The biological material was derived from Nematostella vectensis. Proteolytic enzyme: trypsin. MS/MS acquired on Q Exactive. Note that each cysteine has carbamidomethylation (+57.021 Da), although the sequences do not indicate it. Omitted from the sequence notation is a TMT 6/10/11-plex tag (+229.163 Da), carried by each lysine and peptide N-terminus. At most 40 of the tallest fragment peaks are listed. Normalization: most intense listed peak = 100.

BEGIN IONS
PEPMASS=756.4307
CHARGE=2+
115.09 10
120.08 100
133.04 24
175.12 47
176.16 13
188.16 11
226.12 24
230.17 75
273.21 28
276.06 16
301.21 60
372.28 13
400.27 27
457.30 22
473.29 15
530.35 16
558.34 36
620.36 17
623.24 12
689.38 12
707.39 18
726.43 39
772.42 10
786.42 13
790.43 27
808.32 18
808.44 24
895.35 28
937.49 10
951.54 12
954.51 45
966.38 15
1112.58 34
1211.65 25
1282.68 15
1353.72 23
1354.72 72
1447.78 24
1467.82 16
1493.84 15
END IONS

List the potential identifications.
AVGTPAPQISWR (almost certain)

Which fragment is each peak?
230.17 (intact tag), 301.21 (b1), 175.12 (y1), 954.51 (y8), 726.43 (b6), 558.34 (b4), 1112.58 (y10), 273.21 (a1), 400.27 (b2), 1211.65 (y11), 457.30 (b3), 530.35 (a4), 372.28 (a2), 786.42 (y6), 951.54 (b8), 937.49 (y8-NH3)